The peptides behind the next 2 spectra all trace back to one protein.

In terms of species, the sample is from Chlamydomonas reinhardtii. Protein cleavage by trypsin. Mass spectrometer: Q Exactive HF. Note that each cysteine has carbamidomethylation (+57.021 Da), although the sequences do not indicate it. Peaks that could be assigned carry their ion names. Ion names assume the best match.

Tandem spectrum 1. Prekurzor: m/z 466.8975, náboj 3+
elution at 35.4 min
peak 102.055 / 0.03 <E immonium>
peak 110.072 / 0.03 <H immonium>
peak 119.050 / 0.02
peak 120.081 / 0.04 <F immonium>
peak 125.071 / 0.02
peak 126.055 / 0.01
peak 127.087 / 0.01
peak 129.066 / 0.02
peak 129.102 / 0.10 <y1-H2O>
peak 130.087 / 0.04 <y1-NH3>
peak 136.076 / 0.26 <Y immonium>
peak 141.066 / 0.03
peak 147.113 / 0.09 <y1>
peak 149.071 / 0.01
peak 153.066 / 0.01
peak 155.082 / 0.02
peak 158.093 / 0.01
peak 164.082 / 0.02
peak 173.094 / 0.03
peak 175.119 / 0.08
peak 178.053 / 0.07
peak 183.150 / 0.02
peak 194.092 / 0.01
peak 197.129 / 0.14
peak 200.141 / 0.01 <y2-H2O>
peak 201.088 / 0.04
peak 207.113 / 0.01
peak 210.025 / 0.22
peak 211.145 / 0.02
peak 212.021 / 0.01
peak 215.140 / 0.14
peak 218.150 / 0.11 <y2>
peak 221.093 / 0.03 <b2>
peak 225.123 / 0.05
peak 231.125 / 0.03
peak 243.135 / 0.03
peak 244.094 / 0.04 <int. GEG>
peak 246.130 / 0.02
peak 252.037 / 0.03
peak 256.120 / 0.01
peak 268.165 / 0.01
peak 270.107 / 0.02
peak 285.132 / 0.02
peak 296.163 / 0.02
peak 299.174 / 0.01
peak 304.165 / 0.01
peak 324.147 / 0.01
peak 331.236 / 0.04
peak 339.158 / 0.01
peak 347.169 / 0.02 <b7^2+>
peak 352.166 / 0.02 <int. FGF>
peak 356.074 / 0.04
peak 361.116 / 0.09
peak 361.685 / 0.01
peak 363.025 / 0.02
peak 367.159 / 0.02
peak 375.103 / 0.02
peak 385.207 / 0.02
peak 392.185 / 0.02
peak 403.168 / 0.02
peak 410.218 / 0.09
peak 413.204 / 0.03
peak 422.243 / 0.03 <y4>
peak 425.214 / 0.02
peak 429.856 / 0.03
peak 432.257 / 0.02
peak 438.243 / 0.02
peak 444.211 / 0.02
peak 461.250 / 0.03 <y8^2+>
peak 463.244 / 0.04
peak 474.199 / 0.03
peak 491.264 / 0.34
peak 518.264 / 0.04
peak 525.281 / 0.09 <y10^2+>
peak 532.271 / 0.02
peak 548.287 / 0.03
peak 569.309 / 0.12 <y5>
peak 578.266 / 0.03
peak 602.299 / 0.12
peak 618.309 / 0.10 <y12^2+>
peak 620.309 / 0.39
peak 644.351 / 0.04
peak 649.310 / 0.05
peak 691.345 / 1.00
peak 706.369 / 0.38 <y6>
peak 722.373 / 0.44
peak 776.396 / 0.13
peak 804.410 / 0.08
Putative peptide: YGEGASKHFGFAK, 99%

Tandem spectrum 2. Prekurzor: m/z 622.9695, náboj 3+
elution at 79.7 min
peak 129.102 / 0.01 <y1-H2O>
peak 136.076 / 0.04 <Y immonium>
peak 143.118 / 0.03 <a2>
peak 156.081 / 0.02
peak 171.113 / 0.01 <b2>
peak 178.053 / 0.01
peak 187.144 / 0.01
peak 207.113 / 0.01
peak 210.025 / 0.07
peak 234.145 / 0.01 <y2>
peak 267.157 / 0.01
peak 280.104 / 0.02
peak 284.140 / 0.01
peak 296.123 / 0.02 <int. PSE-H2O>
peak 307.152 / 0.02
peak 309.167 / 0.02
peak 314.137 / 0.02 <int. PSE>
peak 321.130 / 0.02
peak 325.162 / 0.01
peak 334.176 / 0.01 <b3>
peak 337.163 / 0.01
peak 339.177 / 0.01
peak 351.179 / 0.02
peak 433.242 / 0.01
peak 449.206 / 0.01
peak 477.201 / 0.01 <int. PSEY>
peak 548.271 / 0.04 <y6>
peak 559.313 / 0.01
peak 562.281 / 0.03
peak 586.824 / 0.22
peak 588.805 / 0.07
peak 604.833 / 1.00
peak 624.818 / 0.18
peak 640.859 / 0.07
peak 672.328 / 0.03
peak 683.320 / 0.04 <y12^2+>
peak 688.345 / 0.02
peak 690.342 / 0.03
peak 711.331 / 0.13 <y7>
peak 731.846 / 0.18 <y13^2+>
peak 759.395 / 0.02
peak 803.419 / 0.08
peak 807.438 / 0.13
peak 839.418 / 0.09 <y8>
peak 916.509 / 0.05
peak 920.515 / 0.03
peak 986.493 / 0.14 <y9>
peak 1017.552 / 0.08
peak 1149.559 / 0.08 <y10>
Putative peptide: AVYAPSEYFKYGEGASK, 99%

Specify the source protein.
Uncharacterized protein (CHLRE_03g157700v5, A8J7H8).

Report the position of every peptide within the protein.
AVYAPSEYFKYGEGASK (12-28), YGEGASKHFGFAK (22-34).

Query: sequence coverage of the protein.
The peptides include 23 of the 96 residues of the protein (24%).